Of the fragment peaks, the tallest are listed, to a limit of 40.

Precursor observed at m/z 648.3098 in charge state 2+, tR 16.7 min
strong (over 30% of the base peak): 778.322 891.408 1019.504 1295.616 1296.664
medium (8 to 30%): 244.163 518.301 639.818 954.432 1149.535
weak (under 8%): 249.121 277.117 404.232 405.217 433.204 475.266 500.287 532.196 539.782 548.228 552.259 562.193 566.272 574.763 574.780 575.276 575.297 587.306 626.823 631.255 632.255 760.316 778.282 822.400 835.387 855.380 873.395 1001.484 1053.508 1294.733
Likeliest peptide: FEKLETDEER
Confidence: very high, 99%
Mods: none
Monoisotopic mass: 1294.6041 Da
Precursor mass error: +0.7 ppm
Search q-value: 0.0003
Precursor neutral mass: 1294.605 Da
Order not fixed by the main ion series: E5-T6, E8-R10
Peak labels: a2 = 249.12, b2 = 277.12, b3 = 405.22, y3 = 433.20, b4-H2O = 500.29, b4 = 518.30, y4 = 548.23, b9-H2O 2+ = 552.26, y9-NH3 2+ = 566.27, y9 2+ = 574.78, y5-NH3 = 632.26, y6-H2O = 760.32, y6 = 778.32, y7-H2O = 873.40, y7 = 891.41, y8-H2O = 1001.48, y8 = 1019.50, precursor = 1295.62

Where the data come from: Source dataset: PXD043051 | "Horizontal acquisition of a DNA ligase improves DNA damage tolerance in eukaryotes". The sample was obtained from Adineta vaga. Soluble protein extraction by Dounce lysis, dialysis, FASP tryptic digestion, nanoUHPLC (C18 25 cm) on timsTOF Pro (Bruker) nanoLC-MS/MS. enzyme=trypsin. MS used: timsTOF Pro.